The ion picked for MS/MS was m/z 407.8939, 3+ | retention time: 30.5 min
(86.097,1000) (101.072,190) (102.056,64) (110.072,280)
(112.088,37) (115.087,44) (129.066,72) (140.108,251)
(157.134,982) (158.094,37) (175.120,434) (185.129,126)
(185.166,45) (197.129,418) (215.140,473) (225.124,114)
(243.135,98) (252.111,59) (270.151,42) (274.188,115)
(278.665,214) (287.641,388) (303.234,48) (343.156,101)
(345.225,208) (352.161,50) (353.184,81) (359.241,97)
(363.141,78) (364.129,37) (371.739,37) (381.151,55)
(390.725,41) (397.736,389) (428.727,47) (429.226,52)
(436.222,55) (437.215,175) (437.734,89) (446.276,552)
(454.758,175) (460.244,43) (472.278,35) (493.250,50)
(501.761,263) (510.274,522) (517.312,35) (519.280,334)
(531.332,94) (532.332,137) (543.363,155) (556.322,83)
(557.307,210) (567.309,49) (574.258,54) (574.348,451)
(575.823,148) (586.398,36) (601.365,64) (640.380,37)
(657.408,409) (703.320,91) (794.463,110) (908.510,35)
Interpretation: AIENHNK(prop)K(prop)R
Conf.: strong
PTMs: propionylation on K7 and propionylation on K8
Formula: C52H88N18O16
Theoretical neutral mass: 1220.6626 Da
Backbone bonds with an ion: 8 of 8
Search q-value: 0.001
Source protein: E3 SUMO-protein ligase NSE2 (NSMCE2, Q96MF7)
Residues: 234-242
Protein's organism: Homo sapiens
Residues whose order the peaks leave open: none
Assignments:
(86.097,1000)(L/I immonium) (101.072,190)(unassigned) (102.056,64)(E immonium) (110.072,280)(H immonium)
(112.088,37)(R-NH3 immonium) (115.087,44)(unassigned) (129.066,72)(unassigned) (140.108,251)(unassigned)
(157.134,982)(a2) (158.094,37)(y1-NH3) (175.120,434)(y1) (185.129,126)(b2)
(185.166,45)(unassigned) (197.129,418)(unassigned) (215.140,473)(internal IE-CO) (225.124,114)(internal IE-H2O)
(243.135,98)(internal IE) (252.111,59)(internal NH) (270.151,42)(unassigned) (274.188,115)(unassigned)
(278.665,214)(unassigned) (287.641,388)(unassigned) (303.234,48)(unassigned) (343.156,101)(unassigned)
(345.225,208)(unassigned) (352.161,50)(unassigned) (353.184,81)(unassigned) (359.241,97)(y2)
(363.141,78)(internal ENH-H2O) (364.129,37)(unassigned) (371.739,37)(unassigned) (381.151,55)(internal ENH)
(390.725,41)(unassigned) (397.736,389)(y5++) (428.727,47)(unassigned) (429.226,52)(unassigned)
(436.222,55)(unassigned) (437.215,175)(unassigned) (437.734,89)(unassigned) (446.276,552)(unassigned)
(454.758,175)(y6++) (460.244,43)(unassigned) (472.278,35)(unassigned) (493.250,50)(unassigned)
(501.761,263)(unassigned) (510.274,522)(y7-H2O++) (517.312,35)(unassigned) (519.280,334)(y7++)
(531.332,94)(unassigned) (532.332,137)(unassigned) (543.363,155)(y3) (556.322,83)(unassigned)
(557.307,210)(unassigned) (567.309,49)(y8-NH3++) (574.258,54)(unassigned) (574.348,451)(unassigned)
(575.823,148)(y8++) (586.398,36)(unassigned) (601.365,64)(unassigned) (640.380,37)(y4-NH3)
(657.408,409)(y4) (703.320,91)(unassigned) (794.463,110)(y5) (908.510,35)(y6)

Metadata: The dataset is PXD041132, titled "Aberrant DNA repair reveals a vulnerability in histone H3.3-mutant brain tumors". Sample origin: Homo sapiens. Conditions of this sample: strain: U2OS; material: cells (histone gel bands from total extract). The peptides result from digestion with trypsin. These are HCD spectra acquired on Q Exactive HF.